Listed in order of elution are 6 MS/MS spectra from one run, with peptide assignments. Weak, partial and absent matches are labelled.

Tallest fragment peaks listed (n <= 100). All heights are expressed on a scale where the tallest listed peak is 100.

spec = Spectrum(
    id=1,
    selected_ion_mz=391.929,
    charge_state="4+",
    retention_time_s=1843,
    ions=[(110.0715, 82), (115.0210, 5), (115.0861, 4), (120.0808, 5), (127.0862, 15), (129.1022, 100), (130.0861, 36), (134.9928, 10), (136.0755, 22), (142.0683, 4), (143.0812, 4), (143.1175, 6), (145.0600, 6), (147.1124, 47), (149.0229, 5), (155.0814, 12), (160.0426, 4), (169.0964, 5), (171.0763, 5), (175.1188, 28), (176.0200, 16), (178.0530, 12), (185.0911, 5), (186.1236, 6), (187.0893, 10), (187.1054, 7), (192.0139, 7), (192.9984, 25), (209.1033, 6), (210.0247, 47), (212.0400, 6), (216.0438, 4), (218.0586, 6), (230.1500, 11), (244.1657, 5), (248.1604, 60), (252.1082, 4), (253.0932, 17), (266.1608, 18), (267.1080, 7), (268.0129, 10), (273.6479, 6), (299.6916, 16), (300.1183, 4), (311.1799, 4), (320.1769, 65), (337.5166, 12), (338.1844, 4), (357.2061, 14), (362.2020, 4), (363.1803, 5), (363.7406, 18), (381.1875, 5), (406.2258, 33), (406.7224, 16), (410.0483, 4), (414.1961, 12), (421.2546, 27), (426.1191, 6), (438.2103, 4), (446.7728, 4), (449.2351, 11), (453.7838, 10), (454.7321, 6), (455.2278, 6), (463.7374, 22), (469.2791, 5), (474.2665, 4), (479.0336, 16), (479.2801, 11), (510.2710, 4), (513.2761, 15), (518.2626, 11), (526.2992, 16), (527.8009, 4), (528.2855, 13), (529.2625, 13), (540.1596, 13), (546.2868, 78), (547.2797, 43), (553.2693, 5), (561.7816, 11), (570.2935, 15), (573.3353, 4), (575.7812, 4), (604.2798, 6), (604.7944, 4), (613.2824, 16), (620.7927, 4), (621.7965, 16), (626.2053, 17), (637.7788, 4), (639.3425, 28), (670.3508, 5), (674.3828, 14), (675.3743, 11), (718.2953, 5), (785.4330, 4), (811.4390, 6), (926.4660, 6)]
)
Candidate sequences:
1. YTC(+57.02)N(+0.98)VDHKPSNTK 55%
2. YTC(+57.02)NVDHKPSNTK picked at isotope +1 35%
Either deamidation, or the instrument picked a heavier isotope.
Neutral mass: 1563.687 Da
Assignments (first sequence):
immonium H	110.0715
y1-H2O	129.1022
y1-NH3	130.0861
immonium Y	136.0755
y1	147.1124
y2-H2O	230.1500
y2	248.1604
y5^2	273.6479
y3	362.2020
DHK internal	381.1875
y7^2	406.2258
y4	449.2351
y8-H2O^2	454.7321
y8-NH3^2	455.2278
y8^2	463.7374
y9^2	513.2761
y5-NH3	529.2625
y5	546.2868
y10-H2O^2	561.7816
y6	674.3828
y7	811.4390
y8	926.4660

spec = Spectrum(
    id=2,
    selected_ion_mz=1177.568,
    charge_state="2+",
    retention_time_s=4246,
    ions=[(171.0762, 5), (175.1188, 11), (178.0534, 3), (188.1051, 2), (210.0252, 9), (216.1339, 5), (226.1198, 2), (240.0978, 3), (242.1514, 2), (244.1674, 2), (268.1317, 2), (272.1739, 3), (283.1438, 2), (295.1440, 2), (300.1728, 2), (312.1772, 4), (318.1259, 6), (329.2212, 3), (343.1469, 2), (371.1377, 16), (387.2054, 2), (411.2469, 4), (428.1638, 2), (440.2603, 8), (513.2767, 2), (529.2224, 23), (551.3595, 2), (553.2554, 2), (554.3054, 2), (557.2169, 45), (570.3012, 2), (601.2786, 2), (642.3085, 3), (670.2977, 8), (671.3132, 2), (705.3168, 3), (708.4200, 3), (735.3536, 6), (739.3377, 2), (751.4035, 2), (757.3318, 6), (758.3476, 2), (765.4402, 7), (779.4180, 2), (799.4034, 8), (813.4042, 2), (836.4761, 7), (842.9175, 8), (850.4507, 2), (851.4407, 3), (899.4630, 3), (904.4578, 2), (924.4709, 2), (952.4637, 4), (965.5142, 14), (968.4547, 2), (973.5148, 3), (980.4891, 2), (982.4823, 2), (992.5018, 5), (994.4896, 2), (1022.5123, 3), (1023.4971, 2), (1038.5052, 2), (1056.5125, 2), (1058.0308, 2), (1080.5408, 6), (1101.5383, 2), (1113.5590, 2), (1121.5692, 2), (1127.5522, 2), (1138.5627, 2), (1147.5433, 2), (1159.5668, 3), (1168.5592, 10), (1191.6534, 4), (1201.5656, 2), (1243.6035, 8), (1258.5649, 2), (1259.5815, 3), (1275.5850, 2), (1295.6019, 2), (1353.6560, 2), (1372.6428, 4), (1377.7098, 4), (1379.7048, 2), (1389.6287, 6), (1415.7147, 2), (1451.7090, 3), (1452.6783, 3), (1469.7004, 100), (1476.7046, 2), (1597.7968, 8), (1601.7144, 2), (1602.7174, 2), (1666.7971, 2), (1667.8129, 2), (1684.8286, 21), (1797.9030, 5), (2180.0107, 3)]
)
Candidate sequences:
1. (-17.03)-QQMWISKPEYDEAGPSIVHR 99%
Monoisotopic mass: 2353.1161 Da; Neutral mass: 2353.121 Da
Assignments:
y1	175.1188
SK internal	216.1339
AGP internal	226.1198
b2	240.0978
WI-CO internal	272.1739
WI internal	300.1728
y2	312.1772
MW internal	318.1259
a3	343.1469
b3	371.1377
WIS internal	387.2054
y3	411.2469
a4	529.2224
b4	557.2169
a5	642.3085
b5	670.2977
y6	708.4200
y13^2	735.3536
b6	757.3318
y7	765.4402
y14^2	799.4034
y8	836.4761
y15^2	842.9175
y16^2	899.4630
y9	965.5142
b8	982.4823
y17^2	992.5018
y18^2	1058.0308
y10	1080.5408
precursor-H2O^2	1168.5592
y11	1243.6035
y12	1372.6428
b11	1389.6287
y13-NH3	1452.6783
y13	1469.7004
y14	1597.7968
y15-NH3	1667.8129
y15	1684.8286
y16	1797.9030
b19	2180.0107

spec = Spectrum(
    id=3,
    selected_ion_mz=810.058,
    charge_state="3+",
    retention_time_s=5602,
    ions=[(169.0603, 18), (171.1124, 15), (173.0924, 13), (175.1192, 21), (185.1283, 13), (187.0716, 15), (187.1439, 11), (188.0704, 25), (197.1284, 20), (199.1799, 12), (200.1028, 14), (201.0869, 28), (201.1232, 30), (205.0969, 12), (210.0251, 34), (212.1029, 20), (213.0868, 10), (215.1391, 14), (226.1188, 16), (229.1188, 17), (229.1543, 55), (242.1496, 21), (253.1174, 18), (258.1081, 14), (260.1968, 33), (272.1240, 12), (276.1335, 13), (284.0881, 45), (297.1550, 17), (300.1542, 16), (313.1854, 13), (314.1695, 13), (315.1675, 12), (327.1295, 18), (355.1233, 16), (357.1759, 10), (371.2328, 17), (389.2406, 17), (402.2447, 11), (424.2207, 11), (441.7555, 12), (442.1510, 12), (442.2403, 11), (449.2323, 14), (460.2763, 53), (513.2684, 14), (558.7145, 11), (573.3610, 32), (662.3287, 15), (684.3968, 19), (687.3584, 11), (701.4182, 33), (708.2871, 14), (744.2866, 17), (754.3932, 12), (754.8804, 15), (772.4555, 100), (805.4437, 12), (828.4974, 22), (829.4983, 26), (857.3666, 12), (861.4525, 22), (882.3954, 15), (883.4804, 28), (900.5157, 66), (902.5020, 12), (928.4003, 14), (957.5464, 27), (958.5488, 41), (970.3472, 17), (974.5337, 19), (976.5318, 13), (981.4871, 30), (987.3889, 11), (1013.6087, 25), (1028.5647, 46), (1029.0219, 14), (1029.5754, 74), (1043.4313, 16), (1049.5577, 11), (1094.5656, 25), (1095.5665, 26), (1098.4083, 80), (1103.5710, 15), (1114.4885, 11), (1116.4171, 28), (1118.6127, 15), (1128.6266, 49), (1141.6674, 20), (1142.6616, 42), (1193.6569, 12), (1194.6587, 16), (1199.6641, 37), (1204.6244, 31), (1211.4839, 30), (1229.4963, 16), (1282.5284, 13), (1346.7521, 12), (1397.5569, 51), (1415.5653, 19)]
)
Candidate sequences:
1. EGDASDFHEQIADLQAQIAELK 99%
Monoisotopic mass: 2427.1554 Da; Neutral mass: 2427.152 Da
Assignments:
b2-H2O	169.0603
AE-CO internal	173.0924
IA internal	185.1283
b2	187.0716
QA internal	200.1028
AE internal	201.0869
DL-CO internal	201.1232
DL internal	229.1188
QI internal	242.1496
EQ internal	258.1081
y2	260.1968
b3-H2O	284.0881
IAD internal	300.1542
QIA internal	313.1854
IAE internal	314.1695
b4-H2O	355.1233
DLQ internal	357.1759
y3-H2O	371.2328
y3	389.2406
y8-H2O^2	441.7555
b5-H2O	442.1510
y4	460.2763
b10^2	558.7145
y5	573.3610
y6-NH3	684.3968
y6	701.4182
b13^2	708.2871
y7	772.4555
y8-NH3	883.4804
y8	900.5157
b17^2	928.4003
b9-H2O	970.3472
y9	1013.6087
b10-H2O	1098.4083
b10	1116.4171
y10	1128.6266
y11	1199.6641
b11-H2O	1211.4839
b11	1229.4963
b12-H2O	1282.5284
b13-H2O	1397.5569
b13	1415.5653
Probable co-eluting peptide: VAGSVTELIQAAEAMK/2 at m/z 809.43, with b2 171.1124, b4 315.1675, y8 861.4525, y9 974.5337, y10 1103.5710, y11 1204.6244

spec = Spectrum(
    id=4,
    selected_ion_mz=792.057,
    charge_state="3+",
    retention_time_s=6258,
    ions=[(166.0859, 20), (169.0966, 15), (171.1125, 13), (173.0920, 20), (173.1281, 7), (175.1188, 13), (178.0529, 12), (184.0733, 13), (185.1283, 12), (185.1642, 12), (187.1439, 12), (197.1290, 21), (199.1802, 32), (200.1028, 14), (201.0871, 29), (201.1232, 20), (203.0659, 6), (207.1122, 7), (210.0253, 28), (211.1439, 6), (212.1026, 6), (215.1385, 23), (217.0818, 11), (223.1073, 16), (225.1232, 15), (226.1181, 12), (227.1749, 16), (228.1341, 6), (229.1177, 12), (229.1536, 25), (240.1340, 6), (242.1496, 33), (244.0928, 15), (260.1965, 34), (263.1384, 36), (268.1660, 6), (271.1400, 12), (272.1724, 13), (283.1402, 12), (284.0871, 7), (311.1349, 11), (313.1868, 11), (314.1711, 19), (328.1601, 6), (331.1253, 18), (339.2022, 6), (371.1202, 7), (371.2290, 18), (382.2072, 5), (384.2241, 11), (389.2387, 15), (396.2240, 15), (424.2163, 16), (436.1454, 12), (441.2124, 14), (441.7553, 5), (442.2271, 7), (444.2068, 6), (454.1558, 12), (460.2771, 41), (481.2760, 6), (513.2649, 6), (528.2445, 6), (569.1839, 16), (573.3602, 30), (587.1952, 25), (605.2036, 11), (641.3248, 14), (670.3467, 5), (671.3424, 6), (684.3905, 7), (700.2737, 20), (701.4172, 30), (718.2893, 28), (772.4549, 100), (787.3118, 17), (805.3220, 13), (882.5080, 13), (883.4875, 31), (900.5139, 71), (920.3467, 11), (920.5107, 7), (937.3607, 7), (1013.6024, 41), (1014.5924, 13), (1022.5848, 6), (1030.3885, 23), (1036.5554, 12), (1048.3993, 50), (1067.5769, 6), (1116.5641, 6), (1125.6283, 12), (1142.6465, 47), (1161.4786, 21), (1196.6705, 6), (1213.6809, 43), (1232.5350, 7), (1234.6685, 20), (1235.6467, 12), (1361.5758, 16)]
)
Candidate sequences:
1. EGDSTDLSDQIAELQAQIAELK 99%
Monoisotopic mass: 2373.1547 Da; Neutral mass: 2373.149 Da
Assignments:
AE-CO internal	173.0920
LS-CO internal	173.1281
IA internal	185.1283
QA internal	200.1028
AE internal	201.0871
LS internal	201.1232
DS internal	203.0659
TD internal	217.0818
DL internal	229.1177
QI internal	242.1496
DQ internal	244.0928
y2	260.1965
b3-H2O	284.0871
QIA internal	313.1868
IAE internal	314.1711
QAQ internal	328.1601
SDQ internal	331.1253
b4-H2O	371.1202
y3-H2O	371.2290
AQIA internal	384.2241
y3	389.2387
y8-H2O^2	441.7553
QIAE internal	442.2271
LSDQ internal	444.2068
y4	460.2771
y5	573.3602
b6-H2O	587.1952
b6	605.2036
y6-NH3	684.3905
b7-H2O	700.2737
y6	701.4172
b7	718.2893
y7	772.4549
b8-H2O	787.3118
b8	805.3220
y8-H2O	882.5080
y8-NH3	883.4875
y8	900.5139
b9	920.3467
y9	1013.6024
b10-H2O	1030.3885
b10	1048.3993
y10-NH3	1125.6283
y10	1142.6465
b11	1161.4786
y11	1213.6809
b12	1232.5350
b13	1361.5758

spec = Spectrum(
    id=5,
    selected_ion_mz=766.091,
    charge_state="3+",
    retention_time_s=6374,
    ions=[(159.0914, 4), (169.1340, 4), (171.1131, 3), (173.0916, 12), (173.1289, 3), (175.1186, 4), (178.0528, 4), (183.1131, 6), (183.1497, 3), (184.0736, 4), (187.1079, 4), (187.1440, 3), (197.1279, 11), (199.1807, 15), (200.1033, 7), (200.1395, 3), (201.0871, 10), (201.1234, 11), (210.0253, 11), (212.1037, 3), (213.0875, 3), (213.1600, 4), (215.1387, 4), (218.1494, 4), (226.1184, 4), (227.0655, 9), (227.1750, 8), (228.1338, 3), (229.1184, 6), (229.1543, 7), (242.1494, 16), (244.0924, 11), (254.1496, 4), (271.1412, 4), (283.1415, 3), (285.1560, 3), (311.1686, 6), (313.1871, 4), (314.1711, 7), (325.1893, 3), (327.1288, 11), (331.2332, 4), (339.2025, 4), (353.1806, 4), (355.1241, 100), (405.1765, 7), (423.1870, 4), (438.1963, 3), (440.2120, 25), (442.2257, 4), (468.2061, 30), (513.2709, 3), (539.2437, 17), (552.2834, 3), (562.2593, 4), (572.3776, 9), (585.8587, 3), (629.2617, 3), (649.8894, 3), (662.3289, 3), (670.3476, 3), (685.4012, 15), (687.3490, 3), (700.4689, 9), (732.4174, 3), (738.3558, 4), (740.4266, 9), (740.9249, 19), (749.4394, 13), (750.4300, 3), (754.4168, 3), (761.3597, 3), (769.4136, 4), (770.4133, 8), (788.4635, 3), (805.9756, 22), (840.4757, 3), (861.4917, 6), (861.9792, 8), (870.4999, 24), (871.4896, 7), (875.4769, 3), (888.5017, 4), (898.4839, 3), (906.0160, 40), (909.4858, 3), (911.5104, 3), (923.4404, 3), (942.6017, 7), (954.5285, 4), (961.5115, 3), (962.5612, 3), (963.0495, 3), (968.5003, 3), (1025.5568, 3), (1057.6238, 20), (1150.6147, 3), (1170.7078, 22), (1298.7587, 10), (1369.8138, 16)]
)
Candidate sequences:
1. QDQIAELQAQIDELKLQLAK picked at isotope +1 90%
Monoisotopic mass: 2294.2482 Da; Neutral mass: 2295.251 Da (M+1 peak)
Assignments:
AE-CO internal	173.0916
QA internal	200.1033
y2-H2O	200.1395
AE internal	201.0871
y2-NH3	201.1234
y2	218.1494
b2-NH3	227.0655
ID internal	229.1184
QI internal	242.1494
b2	244.0924
QIA internal	313.1871
IAE internal	314.1711
y3	331.2332
b3-NH3	355.1241
QIAE internal	442.2257
b4-NH3	468.2061
b5-NH3	539.2437
y5	572.3776
y10^2	585.8587
y11^2	649.8894
y12^2	685.4012
y6	700.4689
y13-H2O^2	740.4266
y13-NH3^2	740.9249
y13^2	749.4394
y14^2	805.9756
y15-H2O^2	861.4917
y15-NH3^2	861.9792
y15^2	870.4999
y16^2	906.0160
y8	942.6017
y17^2	962.5612
y9	1057.6238
y10	1170.7078
y11	1298.7587
y12	1369.8138

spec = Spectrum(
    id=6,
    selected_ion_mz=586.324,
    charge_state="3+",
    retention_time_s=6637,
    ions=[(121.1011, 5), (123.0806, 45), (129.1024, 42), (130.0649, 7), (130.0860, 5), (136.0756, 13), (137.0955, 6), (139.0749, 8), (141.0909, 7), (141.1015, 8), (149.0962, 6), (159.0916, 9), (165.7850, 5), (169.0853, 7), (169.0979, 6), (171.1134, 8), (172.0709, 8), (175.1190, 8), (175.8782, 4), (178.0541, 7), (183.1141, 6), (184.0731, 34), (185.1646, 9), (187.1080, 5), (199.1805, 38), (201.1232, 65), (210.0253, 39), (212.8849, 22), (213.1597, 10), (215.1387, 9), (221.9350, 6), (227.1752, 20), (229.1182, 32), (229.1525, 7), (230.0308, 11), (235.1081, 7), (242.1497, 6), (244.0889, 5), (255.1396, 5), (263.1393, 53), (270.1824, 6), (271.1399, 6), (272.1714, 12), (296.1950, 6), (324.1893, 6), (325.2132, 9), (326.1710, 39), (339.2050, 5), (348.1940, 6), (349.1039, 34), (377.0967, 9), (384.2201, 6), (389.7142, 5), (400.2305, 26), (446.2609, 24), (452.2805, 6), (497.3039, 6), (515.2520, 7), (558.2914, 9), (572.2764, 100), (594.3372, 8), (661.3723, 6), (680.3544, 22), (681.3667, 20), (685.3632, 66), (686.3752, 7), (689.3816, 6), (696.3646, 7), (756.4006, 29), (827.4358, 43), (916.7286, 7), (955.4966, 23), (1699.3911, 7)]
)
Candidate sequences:
1. EVLLSFIQAALGDQPR 99%
Monoisotopic mass: 1755.9519 Da; Neutral mass: 1755.950 Da
Assignments:
y1	175.1190
a2	201.1232
b2	229.1182
ALG internal	242.1497
QAA internal	271.1399
y2	272.1714
b3-H2O	324.1893
LSF internal	348.1940
y3	400.2305
y4	515.2520
y5	572.2764
y6	685.3632
b6	689.3816
y7	756.4006
y8	827.4358
y9	955.4966

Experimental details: Species of origin: Homo sapiens. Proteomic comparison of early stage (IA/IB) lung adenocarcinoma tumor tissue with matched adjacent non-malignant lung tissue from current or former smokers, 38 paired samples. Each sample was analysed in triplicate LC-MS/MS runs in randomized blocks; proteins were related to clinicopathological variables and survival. Recorded for this sample: material: lung tissue; clinical group: adjacent non-malignant lung tissue; method: nanoLC-MS/MS, Q Exactive Plus, data-dependent, label-free. Tandem mass spectra were obtained by HCD.